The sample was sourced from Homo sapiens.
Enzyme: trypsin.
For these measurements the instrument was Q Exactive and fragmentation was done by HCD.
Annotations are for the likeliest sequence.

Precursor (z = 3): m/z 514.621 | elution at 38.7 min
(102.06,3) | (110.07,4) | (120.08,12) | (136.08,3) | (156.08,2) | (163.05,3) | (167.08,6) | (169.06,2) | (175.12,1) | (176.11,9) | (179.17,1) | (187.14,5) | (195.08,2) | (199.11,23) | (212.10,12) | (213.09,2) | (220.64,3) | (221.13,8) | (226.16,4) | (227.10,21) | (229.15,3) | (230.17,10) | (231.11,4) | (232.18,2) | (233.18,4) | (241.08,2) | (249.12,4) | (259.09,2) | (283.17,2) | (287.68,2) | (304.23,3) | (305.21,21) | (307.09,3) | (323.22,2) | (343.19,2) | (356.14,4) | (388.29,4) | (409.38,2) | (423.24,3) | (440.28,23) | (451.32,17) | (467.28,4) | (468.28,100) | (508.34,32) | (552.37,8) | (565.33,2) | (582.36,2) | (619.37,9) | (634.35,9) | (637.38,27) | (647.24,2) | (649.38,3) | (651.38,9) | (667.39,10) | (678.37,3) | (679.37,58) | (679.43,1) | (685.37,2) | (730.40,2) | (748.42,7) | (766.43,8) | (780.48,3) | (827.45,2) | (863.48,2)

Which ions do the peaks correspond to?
[(451.32, "y1 +K(+304.21)"), (226.16, "y1++"), (508.34, "y2 +G"), (637.38, "y3 +E"), (766.43, "y4 +E"), (863.48, "y5 +P"), (468.28, "b1 +(+304.21)-Y"), (565.33, "b2 +P"), (679.37, "b3 +N"), (619.37, "y3-H2O"), (748.42, "y4-H2O"), (423.24, "y5-H2O++"), (440.28, "a1"), (651.38, "a3"), (199.11, "internal PE-CO"), (212.10, "internal PN"), (227.10, "internal PE"), (241.08, "internal EE-H2O"), (259.09, "internal EE"), (356.14, "internal PEE"), (102.06, "immonium E"), (136.08, "immonium Y"), (305.21, "intact tag")]

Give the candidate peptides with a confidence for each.
(+304.21)-YPNPEEGK(+304.21) - 99%

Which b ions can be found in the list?
b1, b2 and b3.